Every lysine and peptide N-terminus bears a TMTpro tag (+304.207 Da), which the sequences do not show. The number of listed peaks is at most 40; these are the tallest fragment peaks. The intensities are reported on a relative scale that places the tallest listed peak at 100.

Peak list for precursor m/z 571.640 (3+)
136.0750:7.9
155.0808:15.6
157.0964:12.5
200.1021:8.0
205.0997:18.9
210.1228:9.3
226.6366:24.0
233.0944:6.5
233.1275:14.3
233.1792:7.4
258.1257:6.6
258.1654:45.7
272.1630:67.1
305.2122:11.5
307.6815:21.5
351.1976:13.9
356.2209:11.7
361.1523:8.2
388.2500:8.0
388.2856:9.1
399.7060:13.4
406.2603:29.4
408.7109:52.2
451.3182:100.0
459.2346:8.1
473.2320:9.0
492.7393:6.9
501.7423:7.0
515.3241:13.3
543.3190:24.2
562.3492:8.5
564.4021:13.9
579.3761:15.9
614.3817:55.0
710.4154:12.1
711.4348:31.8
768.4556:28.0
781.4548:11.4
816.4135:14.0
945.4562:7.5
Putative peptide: THASDEGPYK - 0.99
PTMs: only the fixed ones
Elemental formula: C63[13C]14H119N15[15N]4O24
Calculated mass: 1711.9026 Da
Protein's organism: Mus musculus
Observed mass: 1711.898 Da
Fragment assignments: y1 = 451.3182, y2 = 614.3817, y3 = 711.4348, y3++ = 356.2209, y4 = 768.4556, b1 = 406.2603, b2 = 543.3190, b2++ = 272.1630, b3++ = 307.6815, b4++ = 351.1976, b5 = 816.4135, b5++ = 408.7109, b6 = 945.4562, b6++ = 473.2320, b7++ = 501.7423, b5-H2O++ = 399.7060, b7-H2O++ = 492.7393, a2 = 515.3241, int GP = 155.0808, Imm-Y = 136.0750, intact tag = 305.2122

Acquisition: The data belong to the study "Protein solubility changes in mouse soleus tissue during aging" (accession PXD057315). Source organism: Mus musculus. The study examines how protein solubility changes in mouse soleus muscle during aging, profiling soluble and insoluble (insolubilome) protein fractions. Samples were multiplexed with 18-plex TMT, so each run holds a mix of conditions; the runs are basic pH reverse phase fractions of one TMT mix. Sample details: run type: fraction series; material: soleus muscle; fraction: 54. The digest was prepared with trypsin. Spectra were acquired by HCD fragmentation; the instrument was Orbitrap Exploris 480.